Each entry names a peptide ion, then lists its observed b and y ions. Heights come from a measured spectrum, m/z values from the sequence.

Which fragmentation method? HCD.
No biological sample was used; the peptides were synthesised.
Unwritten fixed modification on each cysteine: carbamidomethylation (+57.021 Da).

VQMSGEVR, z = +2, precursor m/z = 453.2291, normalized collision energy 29
175.119	5	y1
228.134	33	b2
274.145	2	y5²⁺
274.187	12	y2
339.666	1	y6²⁺
359.175	1	b3
403.230	1	y3
403.695	1	y7²⁺
460.251	7	y4
547.283	32	y5
678.324	100	y6
806.383	8	y7

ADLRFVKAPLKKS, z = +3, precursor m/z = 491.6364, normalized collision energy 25
106.050	12	y1
187.071	7	b2
234.145	26	y2
286.692	66	y5²⁺
302.166	2	b5²⁺
322.211	56	y6²⁺
351.700	2	b6²⁺
362.240	8	y3
386.258	12	y7²⁺
415.748	13	b7²⁺
451.266	100	b8²⁺
456.257	3	b4
475.324	6	y4
499.793	4	b9²⁺
556.335	9	b10²⁺
572.377	84	y5
603.325	8	b5
620.382	48	b11²⁺
643.414	29	y6
643.919	9	y11²⁺
684.430	11	b12²⁺
701.432	5	y12²⁺
702.393	41	b6
771.509	8	y7
830.488	23	b7
901.525	16	b8
1111.662	1	b10

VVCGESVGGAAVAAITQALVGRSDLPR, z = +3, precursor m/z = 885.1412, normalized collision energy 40
175.119	26	y1
199.144	17	b2
272.172	21	y2
359.175	10	b3
385.256	100	y3
416.196	4	b4
500.283	3	y4
506.799	1	y9²⁺
545.239	1	b5
587.315	5	y5
606.346	1	y11²⁺
632.271	3	b6
656.870	3	y12²⁺
713.412	3	y13²⁺
748.931	7	y14²⁺
784.449	14	y15²⁺
800.437	3	y7
833.984	9	y16²⁺
869.502	12	y17²⁺
899.506	2	y8
905.021	7	y18²⁺
933.531	17	y19²⁺
962.042	76	y20²⁺
1011.576	17	y21²⁺
1012.590	11	y9
1055.092	27	y22²⁺
1083.627	2	y10
1119.614	5	y23²⁺
1148.124	17	y24²⁺
1211.686	1	y11
1228.140	12	y25²⁺
1277.674	1	y26²⁺
1312.733	4	y12
1496.854	3	y14
1567.891	2	y15

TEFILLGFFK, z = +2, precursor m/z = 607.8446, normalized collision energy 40
147.113	21	y1
231.098	100	b2
294.181	40	y2
378.166	23	b3
441.250	16	y3
491.250	2	b4
498.271	39	y4
611.355	30	y5
724.439	37	y6
837.523	14	y7
984.592	15	y8

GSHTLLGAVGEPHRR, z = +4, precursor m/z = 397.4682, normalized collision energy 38
175.119	70	y1
282.120	16	b3
283.169	78	y4²⁺
376.202	77	y6²⁺
383.167	26	b4
425.736	63	y7²⁺
461.254	20	y8²⁺
489.765	100	y9²⁺
496.251	12	b5
565.332	14	y4

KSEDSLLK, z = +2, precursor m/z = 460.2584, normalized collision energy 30
147.113	49	y1
216.134	4	b2
260.197	20	y2
274.122	2	b5²⁺
345.177	1	b3
373.281	2	y3
547.236	8	b5
575.340	8	y5
660.320	24	b6
704.383	19	y6
773.404	22	b7
791.415	100	y7

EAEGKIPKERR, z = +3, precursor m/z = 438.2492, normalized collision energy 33
166.114	9	y2²⁺
175.119	28	y1
201.087	9	b2
331.220	6	y2
343.209	72	y5²⁺
399.751	48	y6²⁺
463.798	11	y7²⁺
492.309	100	y8²⁺
556.830	62	y9²⁺
592.349	23	y10²⁺
685.410	23	y5

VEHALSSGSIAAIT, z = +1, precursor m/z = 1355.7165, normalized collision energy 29
366.177	20	b3
437.214	41	b4
550.298	47	b5
637.330	25	b6
724.362	11	b7
781.384	12	b8
868.416	42	b9
919.509	7	y10
981.500	29	b10
1052.537	67	b11
1123.574	95	b12
1127.605	19	y12
1236.658	100	b13

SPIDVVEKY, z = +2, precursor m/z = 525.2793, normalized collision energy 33
182.081	28	y1
185.092	74	b2
298.176	15	b3
310.176	65	y2
413.203	48	b4
433.237	2	y7²⁺
434.742	1	b8²⁺
439.219	34	y3
481.763	75	y8²⁺
512.271	32	b5
538.287	33	y4
611.340	15	b6
637.356	32	y5
740.383	8	b7
752.383	100	y6
865.467	61	y7
868.477	2	b8
962.519	6	y8